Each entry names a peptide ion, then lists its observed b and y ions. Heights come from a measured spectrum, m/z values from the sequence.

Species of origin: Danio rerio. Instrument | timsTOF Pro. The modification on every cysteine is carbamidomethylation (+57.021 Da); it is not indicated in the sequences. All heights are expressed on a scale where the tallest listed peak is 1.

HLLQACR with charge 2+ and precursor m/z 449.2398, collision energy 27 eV
251.150;0.78 "b2"
335.150;0.41 "y2"
364.234;0.46 "b3"
534.245;0.18 "y4"
647.329;0.36 "y5"
723.361;0.25 "b6"
760.413;1.00 "y6"

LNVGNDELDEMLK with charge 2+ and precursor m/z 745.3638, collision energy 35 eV
228.134;0.65 "b2"
327.203;0.44 "b3"
384.224;0.45 "b4"
391.237;0.91 "y3"
498.267;0.35 "b5"
520.280;0.91 "y4"
635.307;0.42 "y5"
742.337;0.45 "b7"
748.391;0.65 "y6"
855.421;0.18 "b8"
877.434;1.00 "y7"
992.461;0.67 "y8"
1163.525;0.78 "y10"
1262.593;0.60 "y11"
1376.636;0.36 "y12"

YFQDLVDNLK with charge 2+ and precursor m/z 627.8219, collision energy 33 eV
374.240;1.00 "y3"
439.198;0.80 "b3"
489.267;0.27 "y4"
588.335;0.20 "y5"
701.419;0.89 "y6"
816.446;0.73 "y7"
944.505;0.67 "y8"
1091.573;0.60 "y9"

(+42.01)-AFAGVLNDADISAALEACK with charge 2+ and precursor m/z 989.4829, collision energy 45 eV
261.123;0.12 "b2"
307.143;0.12 "y2"
332.160;0.40 "b3"
378.181;0.13 "y3"
389.182;1.00 "b4"
488.250;0.59 "b5"
507.223;0.02 "y4"
601.334;0.05 "b6"
620.307;0.03 "y5"
691.344;0.08 "y6"
715.377;0.03 "b7"
762.381;0.03 "y7"
830.404;0.02 "b8"
849.413;0.23 "y8"
901.441;0.03 "b9"
962.498;0.02 "y9"
1016.468;0.03 "b10"
1077.525;0.08 "y10"
1129.552;0.04 "b11"
1148.562;0.10 "y11"
1216.584;0.01 "b12"
1263.589;0.02 "y12"
1358.659;0.01 "b14"
1377.631;0.06 "y13"
1471.743;0.01 "b15"
1490.716;0.01 "y14"
1589.784;0.01 "y15"
1646.805;0.01 "y16"

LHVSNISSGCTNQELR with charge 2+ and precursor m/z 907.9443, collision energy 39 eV
251.150;0.42 "b2"
288.203;0.42 "y2"
350.219;0.93 "b3"
417.246;1.00 "y3"
437.251;0.49 "b4"
545.304;0.85 "y4"
551.294;0.93 "b5"
659.347;0.16 "y5"
664.378;0.96 "b6"
751.410;0.45 "b7"
760.395;0.84 "y6"
838.442;0.42 "b8"
895.463;0.42 "b9"
920.425;0.80 "y7"
977.447;0.82 "y8"
1064.479;0.67 "y9"
1151.511;0.47 "y10"
1465.670;0.33 "y13"

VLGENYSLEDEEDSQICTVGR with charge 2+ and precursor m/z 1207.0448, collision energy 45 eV
232.140;0.53 "y2"
331.209;0.57 "y3"
399.224;0.69 "b4"
432.257;0.65 "y4"
513.267;0.43 "b5"
592.287;0.68 "y5"
676.330;0.44 "b6"
705.371;1.00 "y6"
763.362;0.29 "b7"
833.430;0.38 "y7"
876.446;0.31 "b8"
920.462;0.24 "y8"
1005.489;0.25 "b9"
1035.489;0.12 "y9"
1120.516;0.31 "b10"
1164.531;0.12 "y10"
1293.574;0.50 "y11"
1378.601;0.21 "b12"
1408.601;0.36 "y12"

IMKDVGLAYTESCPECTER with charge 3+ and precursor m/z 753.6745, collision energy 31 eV
304.162;0.53 "y2"
373.227;0.20 "b3"
396.171;0.43 "y6++"
405.209;0.24 "y3"
414.736;0.38 "b8++"
476.187;0.54 "y7++"
488.254;0.38 "b4"
496.268;0.16 "b9++"
519.703;0.37 "y8++"
546.792;0.38 "b10++"
565.240;0.42 "y4"
584.224;0.48 "y9++"
587.322;0.48 "b5"
611.313;0.39 "b11++"
634.748;0.20 "y10++"
644.344;0.36 "b6"
654.829;0.49 "b12++"
694.282;0.42 "y5"
716.279;0.07 "y11++"
734.844;0.31 "b13++"
751.798;0.43 "y12++"
757.428;0.36 "b7"
791.335;1.00 "y6"
808.340;0.47 "y13++"
828.465;0.36 "b8"
836.851;0.46 "y14++"
847.892;0.35 "b15++"
927.907;0.34 "b16++"
951.366;0.07 "y7"
991.528;0.10 "b9"
1007.946;0.33 "y17++"
1038.398;0.36 "y8"
1092.576;0.19 "b10"
1167.441;0.28 "y9"
1268.488;0.46 "y10"

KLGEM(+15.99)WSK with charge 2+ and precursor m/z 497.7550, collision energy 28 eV
420.224;0.54 "y3"
428.250;0.85 "b4"
567.260;0.52 "y4"
575.286;0.67 "b5"
696.302;0.44 "y5"
753.324;0.19 "y6"
761.365;1.00 "b6"
848.397;0.88 "b7"
866.408;1.00 "y7"

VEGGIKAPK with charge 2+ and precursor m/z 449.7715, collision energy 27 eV
229.118;0.09 "b2"
244.166;0.38 "y2"
286.140;1.00 "b3"
315.203;0.68 "y3"
343.161;0.24 "b4"
443.298;0.35 "y4"
456.245;0.25 "b5"
556.382;0.12 "y5"
584.340;0.23 "b6"
613.403;0.28 "y6"
655.377;0.12 "b7"
670.425;0.59 "y7"
799.467;0.73 "y8"

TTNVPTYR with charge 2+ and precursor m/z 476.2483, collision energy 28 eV
203.103;0.55 "b2"
317.146;1.00 "b3"
439.230;0.73 "y3"
536.283;0.72 "y4"
635.351;0.90 "y5"
749.394;0.88 "y6"
777.378;0.13 "b7"
850.442;0.54 "y7"

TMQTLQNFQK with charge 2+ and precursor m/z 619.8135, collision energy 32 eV
233.095;0.08 "b2"
275.171;0.34 "y2"
361.154;0.06 "b3"
422.240;0.91 "y3"
462.202;0.44 "b4"
536.283;1.00 "y4"
575.286;0.12 "b5"
664.341;0.73 "y5"
703.344;0.14 "b6"
777.425;0.12 "y6"
878.473;0.35 "y7"
964.456;0.06 "b8"
1006.532;0.86 "y8"
1137.572;0.13 "y9"

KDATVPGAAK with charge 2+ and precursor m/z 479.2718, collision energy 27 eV
218.150;0.05 "y2"
244.129;0.29 "b2"
289.187;0.09 "y3"
315.166;0.05 "b3"
346.208;0.39 "y4"
416.214;0.14 "b4"
443.261;1.00 "y5"
515.282;0.29 "b5"
542.330;0.26 "y6"
643.377;0.13 "y7"
669.357;0.16 "b7"
714.414;0.18 "y8"
740.394;0.18 "b8"
811.431;0.20 "b9"
829.441;0.44 "y9"

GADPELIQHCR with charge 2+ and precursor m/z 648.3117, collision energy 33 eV
244.093;0.22 "b3"
335.150;0.43 "y2"
341.146;0.18 "b4"
470.188;0.23 "b5"
472.209;0.64 "y3"
583.272;0.50 "b6"
600.267;1.00 "y4"
696.356;0.20 "b7"
713.351;0.60 "y5"
824.415;0.12 "b8"
826.435;0.32 "y6"
955.478;0.23 "y7"
961.474;0.15 "b9"
1052.531;0.12 "y8"

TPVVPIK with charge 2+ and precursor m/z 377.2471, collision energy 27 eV
260.197;0.16 "y2"
298.176;0.18 "b3"
357.250;1.00 "y3"
397.245;0.12 "b4"
456.318;0.39 "y4"
494.297;0.01 "b5"
555.386;0.25 "y5"
652.439;0.12 "y6"